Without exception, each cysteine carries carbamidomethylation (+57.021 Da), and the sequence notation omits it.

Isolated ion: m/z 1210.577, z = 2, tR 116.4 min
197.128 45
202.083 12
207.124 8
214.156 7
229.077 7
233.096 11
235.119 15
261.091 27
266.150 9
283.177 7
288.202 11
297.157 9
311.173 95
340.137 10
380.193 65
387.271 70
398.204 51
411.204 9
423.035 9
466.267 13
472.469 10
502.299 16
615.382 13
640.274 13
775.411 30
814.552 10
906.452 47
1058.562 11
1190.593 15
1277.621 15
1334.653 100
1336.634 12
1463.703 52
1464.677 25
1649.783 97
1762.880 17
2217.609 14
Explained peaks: y2 +LR (288.202), y3 +V (387.271), y4 +D (502.299), y5 +L (615.382), y6 +C (775.411), y7 +M (906.452), y10 +GNI (1190.593), y11 +S (1277.621), y12 +G (1334.653), y13 +E (1463.703), y14 +W (1649.783), y15 +I (1762.880), b2 +EM (261.091), b3-H2O (340.137), b6-H2O (640.274), a2 (233.096), internal PV (197.128), internal NS (202.083), internal PVN (311.173), internal PVNS (398.204)
Peptide call: EMPVNSIWEGSGNIMCLDVLR [99%]
Monoisotopic mass: 2419.1334 Da
Explained intensity: 76%
Bond coverage: 13 of 20
Observed mass: 2419.139 Da

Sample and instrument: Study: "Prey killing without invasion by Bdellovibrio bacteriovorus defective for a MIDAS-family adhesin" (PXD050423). Conditions of this sample: organism: Escherichia coli prey with Bdellovibrio bacteriovorus predator; strain: B. bacteriovorus HD100 Δbd0875 on E. coli S17-1; material: empty bdelloplasts enriched by Percoll gradient; genotype: predator deletion of bd0875 (MIDAS adhesin). Digestion: trypsin. Instrument: Q Exactive (fragmentation by HCD).